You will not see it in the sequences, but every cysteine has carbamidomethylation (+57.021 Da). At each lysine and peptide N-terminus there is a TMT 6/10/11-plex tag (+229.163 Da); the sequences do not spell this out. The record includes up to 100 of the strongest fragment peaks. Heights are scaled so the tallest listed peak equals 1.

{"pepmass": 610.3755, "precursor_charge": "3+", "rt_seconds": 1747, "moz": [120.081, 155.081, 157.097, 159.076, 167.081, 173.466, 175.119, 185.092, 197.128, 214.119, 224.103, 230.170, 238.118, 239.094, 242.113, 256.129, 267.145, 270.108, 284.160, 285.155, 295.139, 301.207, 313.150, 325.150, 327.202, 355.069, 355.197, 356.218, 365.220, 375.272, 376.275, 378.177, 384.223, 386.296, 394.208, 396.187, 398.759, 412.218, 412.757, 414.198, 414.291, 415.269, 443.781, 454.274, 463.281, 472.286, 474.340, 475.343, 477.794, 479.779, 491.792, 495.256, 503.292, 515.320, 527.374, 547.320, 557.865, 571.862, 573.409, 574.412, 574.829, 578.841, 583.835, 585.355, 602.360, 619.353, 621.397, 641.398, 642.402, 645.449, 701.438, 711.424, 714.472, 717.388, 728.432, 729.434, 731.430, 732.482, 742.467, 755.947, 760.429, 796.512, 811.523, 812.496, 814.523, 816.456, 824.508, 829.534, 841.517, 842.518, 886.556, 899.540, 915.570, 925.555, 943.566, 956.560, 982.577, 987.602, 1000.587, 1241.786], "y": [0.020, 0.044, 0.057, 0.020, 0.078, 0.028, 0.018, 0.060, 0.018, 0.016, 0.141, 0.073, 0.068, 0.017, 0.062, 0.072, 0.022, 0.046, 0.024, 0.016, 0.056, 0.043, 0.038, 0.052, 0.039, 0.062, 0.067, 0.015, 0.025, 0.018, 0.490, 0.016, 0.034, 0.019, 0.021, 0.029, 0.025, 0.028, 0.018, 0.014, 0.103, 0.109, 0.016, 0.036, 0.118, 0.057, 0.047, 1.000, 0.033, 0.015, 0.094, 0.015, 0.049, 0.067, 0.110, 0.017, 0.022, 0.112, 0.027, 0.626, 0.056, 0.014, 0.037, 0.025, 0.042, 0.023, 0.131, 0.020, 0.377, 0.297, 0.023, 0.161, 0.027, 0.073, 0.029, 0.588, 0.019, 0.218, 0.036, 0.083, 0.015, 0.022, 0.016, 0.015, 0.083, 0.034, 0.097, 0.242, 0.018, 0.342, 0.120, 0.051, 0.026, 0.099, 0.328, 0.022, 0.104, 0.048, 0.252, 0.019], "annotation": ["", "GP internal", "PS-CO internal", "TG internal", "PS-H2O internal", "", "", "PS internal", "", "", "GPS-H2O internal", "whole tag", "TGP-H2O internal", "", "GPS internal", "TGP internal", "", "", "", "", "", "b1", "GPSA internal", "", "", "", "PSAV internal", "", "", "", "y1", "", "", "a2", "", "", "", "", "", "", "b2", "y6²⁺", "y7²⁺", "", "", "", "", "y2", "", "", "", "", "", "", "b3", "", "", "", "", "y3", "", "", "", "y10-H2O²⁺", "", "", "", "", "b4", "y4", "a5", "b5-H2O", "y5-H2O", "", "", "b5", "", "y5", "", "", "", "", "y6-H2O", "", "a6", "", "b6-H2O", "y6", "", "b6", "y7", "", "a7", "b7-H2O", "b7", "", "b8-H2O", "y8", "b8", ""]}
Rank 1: AILDSLTGPSAVVK
Est. probability: 99%
Theoretical neutral mass: 1828.1075 Da
Precursor error: -1.6 ppm
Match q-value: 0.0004
Source protein: nitric oxide dioxygenase (CTHT_0019520, G0S336)
Position in protein: 292-305
Organism: Chaetomium thermophilum
Neutral mass: 1828.105 Da
Residues the ladder does not order: none

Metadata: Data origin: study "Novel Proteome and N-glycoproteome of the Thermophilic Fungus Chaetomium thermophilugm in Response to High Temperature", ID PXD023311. The sample comes from Thermochaetoides thermophila. Experimental condition: strain: CGMCC 3.17990; material: mycelium; medium: CCM medium; time: 3 days growth; temperature: 30, 50 and 55 °C mixed in one TMT set; fraction: 2. Proteolysis was carried out with trypsin. Instrument: Q Exactive Plus; fragmentation: HCD.